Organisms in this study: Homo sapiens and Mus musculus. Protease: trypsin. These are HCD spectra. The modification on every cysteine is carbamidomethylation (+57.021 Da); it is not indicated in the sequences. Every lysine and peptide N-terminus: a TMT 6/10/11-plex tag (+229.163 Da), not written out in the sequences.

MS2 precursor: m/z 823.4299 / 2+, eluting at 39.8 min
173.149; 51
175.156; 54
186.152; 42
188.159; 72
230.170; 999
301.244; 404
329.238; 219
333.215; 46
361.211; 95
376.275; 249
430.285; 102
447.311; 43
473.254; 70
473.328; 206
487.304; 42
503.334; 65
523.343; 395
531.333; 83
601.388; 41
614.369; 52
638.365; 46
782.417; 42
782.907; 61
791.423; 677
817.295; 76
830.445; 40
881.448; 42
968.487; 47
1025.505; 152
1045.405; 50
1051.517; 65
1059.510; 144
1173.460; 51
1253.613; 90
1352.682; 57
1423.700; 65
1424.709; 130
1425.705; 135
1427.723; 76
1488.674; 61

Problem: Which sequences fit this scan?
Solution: VTTM(+15.99)SENDFK
Conf.: 99%

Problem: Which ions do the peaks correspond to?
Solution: intact tag at 230.170 | a1 at 301.244 | b1 at 329.238 | y1 at 376.275 | b2 at 430.285 | a3 at 503.334 | y2 at 523.343 | b3 at 531.333 | b4-CH4SO at 614.369 | y3 at 638.365 | prec-CH4SO(2+) at 791.423 | b6-CH4SO at 830.445 | y5 at 881.448 | y6 at 968.487 | y7-CH4SO at 1051.517 | b8-CH4SO at 1059.510 | y9-CH4SO at 1253.613